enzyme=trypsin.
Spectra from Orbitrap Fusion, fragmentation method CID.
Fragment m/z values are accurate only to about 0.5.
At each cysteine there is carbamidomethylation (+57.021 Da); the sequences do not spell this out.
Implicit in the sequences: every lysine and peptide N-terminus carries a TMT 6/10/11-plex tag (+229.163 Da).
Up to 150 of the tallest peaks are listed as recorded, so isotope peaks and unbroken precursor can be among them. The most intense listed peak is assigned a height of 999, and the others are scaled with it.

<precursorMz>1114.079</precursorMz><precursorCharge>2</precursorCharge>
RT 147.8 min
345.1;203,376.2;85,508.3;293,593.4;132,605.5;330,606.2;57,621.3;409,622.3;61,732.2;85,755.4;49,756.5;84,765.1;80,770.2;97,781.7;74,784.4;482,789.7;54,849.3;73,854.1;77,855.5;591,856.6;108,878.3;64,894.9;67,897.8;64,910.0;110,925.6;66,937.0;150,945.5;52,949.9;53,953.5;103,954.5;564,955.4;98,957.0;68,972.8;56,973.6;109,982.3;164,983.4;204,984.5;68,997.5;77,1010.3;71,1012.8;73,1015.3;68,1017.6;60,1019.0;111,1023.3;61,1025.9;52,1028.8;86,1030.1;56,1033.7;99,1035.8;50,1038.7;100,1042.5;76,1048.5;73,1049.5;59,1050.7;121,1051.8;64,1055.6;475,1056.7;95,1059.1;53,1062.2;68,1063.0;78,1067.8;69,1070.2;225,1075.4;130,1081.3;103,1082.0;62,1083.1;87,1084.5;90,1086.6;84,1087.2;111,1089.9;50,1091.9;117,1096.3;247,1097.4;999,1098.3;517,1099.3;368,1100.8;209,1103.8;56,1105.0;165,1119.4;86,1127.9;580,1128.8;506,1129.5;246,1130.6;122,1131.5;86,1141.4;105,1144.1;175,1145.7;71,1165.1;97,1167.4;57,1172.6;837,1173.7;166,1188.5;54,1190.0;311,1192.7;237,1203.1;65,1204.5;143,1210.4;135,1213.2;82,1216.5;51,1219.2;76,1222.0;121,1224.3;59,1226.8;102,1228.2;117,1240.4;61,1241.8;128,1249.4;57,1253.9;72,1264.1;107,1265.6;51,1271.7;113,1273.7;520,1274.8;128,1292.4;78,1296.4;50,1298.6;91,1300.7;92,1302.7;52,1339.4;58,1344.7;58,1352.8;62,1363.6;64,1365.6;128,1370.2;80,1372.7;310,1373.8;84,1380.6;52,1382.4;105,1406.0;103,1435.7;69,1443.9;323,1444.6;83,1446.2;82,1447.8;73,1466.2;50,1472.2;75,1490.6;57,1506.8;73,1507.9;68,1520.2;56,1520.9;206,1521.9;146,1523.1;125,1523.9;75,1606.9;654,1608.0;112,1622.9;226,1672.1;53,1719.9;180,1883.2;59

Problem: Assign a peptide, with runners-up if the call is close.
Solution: DYIYAVTPLLEDALMDR (very strong, 99%)

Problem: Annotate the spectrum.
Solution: 508.3: b2; 593.4: a3; 605.5: y5; 621.3: b3; 622.3: b3 13C; 756.5: a4; 784.4: b4; 849.3: y7; 855.5: b5; 856.6: b5 13C; 945.5: y8-NH3; 954.5: b6; 955.4: b6 13C; 1055.6: b7; 1056.7: b7 13C; 1105.0: prec-H2O^2; 1172.6: y10; 1173.7: y10 13C; 1265.6: b9; 1273.7: y11; 1274.8: y11 13C; 1372.7: y12; 1373.8: y12 13C; 1443.9: y13; 1507.9: b11; 1606.9: y14; 1608.0: y14 13C; 1622.9: b12; 1719.9: y15; 1883.2: y16

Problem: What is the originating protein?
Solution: Splicing factor 3B subunit 1 (SF3B1, O75533), residues 1164 to 1180.

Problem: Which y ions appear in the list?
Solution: y5, y7, y10, y11, y12, y13, y14, y15 and y16.